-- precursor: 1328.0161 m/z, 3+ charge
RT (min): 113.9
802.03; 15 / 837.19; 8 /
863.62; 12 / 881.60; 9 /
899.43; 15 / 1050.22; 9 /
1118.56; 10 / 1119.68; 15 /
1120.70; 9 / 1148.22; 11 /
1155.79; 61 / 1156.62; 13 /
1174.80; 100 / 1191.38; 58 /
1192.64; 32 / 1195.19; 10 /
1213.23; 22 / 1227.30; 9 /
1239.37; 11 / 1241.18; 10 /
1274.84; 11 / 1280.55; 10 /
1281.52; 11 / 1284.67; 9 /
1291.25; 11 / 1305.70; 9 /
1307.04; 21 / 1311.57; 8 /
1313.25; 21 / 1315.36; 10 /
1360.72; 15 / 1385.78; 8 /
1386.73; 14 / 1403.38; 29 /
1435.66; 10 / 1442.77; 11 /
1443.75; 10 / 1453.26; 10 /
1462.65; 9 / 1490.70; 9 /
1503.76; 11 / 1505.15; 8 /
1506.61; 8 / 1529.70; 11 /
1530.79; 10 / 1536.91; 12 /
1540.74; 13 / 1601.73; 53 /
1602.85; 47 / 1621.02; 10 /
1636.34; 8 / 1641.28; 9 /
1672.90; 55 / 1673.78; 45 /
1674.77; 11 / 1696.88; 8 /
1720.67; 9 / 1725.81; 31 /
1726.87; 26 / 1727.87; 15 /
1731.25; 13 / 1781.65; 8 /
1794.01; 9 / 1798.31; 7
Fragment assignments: y9 (1118.56), y13 (1442.77), y14 +S (1529.70), y16 +PV (1725.81), y16++ (863.62), y22++ (1155.79), y23++ +A (1191.38), y32++ (1621.02), b15 (1601.73), b16 +A (1672.90), b20++ (1050.22), b24++ (1227.30), y12 or b13-H2O (1385.78), y13 iso1 (1443.75), y14 iso1 (1530.79), b15 iso1 (1602.85), b16 iso1 (1673.78), y16 iso1 (1726.87)
Proposed peptides:
- [+229.1629]-LASPSGSTSSGLEVVAPEVTSAPVSGPGILDDSATIC[+125.0477]R, 90%
Precursor error: +4.3 ppm; Intensity explained: 42%; Backbone bonds with an ion: 8 of 37; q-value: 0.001; From protein: Transcription intermediary factor 1-beta (Trim28, Q62318); Residues: 592-629; Order not fixed by the main ion series: L1-G6, S7-V15, P17-T20, S21-A22, P23-V24, G26-I29, L30-R38

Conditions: The biological material was derived from Mus musculus. Peptides were produced with trypsin as the protease. For these measurements the instrument was LTQ Orbitrap Velos and fragmentation was done by CID. The fragment scans are low resolution (about ±0.5 m/z).